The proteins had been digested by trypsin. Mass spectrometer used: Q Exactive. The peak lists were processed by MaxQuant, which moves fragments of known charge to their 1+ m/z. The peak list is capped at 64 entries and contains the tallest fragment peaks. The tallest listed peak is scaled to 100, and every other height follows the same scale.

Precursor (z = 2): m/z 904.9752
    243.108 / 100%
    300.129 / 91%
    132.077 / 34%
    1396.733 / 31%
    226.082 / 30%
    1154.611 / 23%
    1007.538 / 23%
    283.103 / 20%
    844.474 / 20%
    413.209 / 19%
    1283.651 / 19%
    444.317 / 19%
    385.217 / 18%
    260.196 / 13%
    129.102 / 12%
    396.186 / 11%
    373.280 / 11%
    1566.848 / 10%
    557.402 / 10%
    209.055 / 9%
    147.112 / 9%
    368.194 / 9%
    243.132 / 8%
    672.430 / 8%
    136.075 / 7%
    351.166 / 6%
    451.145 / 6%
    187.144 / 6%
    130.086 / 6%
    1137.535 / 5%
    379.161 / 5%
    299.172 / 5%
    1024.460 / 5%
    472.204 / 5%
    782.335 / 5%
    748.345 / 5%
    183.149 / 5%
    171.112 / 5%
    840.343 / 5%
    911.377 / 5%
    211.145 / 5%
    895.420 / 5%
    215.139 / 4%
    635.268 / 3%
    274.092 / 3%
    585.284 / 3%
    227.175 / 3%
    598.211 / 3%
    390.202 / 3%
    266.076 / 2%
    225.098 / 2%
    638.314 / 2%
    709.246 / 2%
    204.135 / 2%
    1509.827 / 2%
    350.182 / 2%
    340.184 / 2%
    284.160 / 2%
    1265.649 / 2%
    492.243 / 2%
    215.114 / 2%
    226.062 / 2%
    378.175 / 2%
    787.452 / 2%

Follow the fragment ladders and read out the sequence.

The precursor at m/z 904.9752, charge 2+, has a neutral mass of 1807.936 Da.

y series (read from the C-terminus; start 19.018, water plus a proton):
y1 147.112: +128.094 = K
y2 260.196: +113.084 = L/I
y3 373.280: +113.084 = L/I
y4 444.317: +71.037 = A
y5 557.402: +113.085 = L/I
y6 672.430: +115.028 = D
y7 787.452: +115.022 = D
y8 844.474: +57.022 = G
y9 1007.538: +163.064 = Y
y10 1154.611: +147.073 = F
y11 1283.651: +129.040 = E
y12 1396.733: +113.082 = L/I
y13 1509.827: +113.094 = L/I
y14 1566.848: +57.021 = G
The gap from the last y ion to the whole peptide (MH+) is 242.10, which corresponds to possibly N + Q

Take a proton (1.007) as the start and read the b series from the N-terminus:
b2 243.108: +242.101 = possibly N + Q
b3 300.129: +57.021 = G
b4 413.209: +113.080 = L/I

What the steps support is (242.101 Da)GLLEFYGDDLALLK; they leave the rest open. I and L are not distinguished.

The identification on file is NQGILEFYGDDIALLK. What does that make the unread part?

NQ accounts for the 242.101 gap (calc. 242.102).
Peptide mass: 1807.936 Da (calculated).

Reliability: 99%
Labelled peaks: y1-H2O (129.102), y1-NH3 (130.086), imm Y (136.075), y1 (147.112), GI internal (171.112), a2 (215.114), LE-CO internal (215.139), b2-H2O (225.098), b2-NH3 (226.082), IL internal (227.175), b2 (243.108), LE internal (243.132), y2 (260.196), b3-NH3 (283.103), QGI internal (299.172), b3 (300.129), y3 (373.280), a4 (385.217), LEF internal (390.202), b4-NH3 (396.186), b4 (413.209), y4 (444.317), YGDD internal (451.145), y5 (557.402), b6-NH3 (638.314), y6 (672.430), y7 (787.452), y8 (844.474), y9 (1007.538), y10 (1154.611), y11-H2O (1265.649), y11 (1283.651), y12 (1396.733), y13 (1509.827), y14 (1566.848)